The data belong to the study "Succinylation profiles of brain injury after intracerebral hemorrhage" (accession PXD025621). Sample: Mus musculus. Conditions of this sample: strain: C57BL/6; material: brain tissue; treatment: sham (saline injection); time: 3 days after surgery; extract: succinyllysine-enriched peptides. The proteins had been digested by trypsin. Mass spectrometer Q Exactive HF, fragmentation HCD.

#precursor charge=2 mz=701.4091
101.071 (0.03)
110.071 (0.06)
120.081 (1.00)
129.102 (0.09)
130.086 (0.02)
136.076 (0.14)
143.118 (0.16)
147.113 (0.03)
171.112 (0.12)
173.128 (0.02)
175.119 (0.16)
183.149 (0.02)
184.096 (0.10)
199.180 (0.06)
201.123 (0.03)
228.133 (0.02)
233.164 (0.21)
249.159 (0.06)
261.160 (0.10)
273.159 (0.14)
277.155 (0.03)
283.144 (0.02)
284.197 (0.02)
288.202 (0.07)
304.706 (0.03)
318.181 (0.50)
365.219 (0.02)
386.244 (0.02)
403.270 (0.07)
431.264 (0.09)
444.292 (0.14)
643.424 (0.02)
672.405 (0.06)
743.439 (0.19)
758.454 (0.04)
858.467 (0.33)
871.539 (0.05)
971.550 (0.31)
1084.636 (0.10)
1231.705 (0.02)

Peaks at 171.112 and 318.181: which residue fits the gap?
They sit 147.069 apart, and that matches phenylalanine (F) (residue mass 147.068).

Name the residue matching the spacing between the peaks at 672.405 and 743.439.
The match is alanine (A): gap 71.034, residue mass 71.037.

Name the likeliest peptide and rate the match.
GLFIIDAK[Succinyl]GVLR
ID confidence: very strong

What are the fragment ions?
- 120.081: F immonium
- 143.118: a2
- 171.112: b2
- 175.119: y1
- 233.164: internal LF-CO
- 261.160: internal LF
- 288.202: y2
- 318.181: b3
- 403.270: a4
- 431.264: b4
- 444.292: y4
- 672.405: y5
- 743.439: y6
- 858.467: y7
- 971.550: y8
- 1084.636: y9
- 1231.705: y10

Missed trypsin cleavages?
The peptide contains none.

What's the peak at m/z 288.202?
That's y2 at m/z 288.202, in other words the last 2 residues (LR), charge 1+.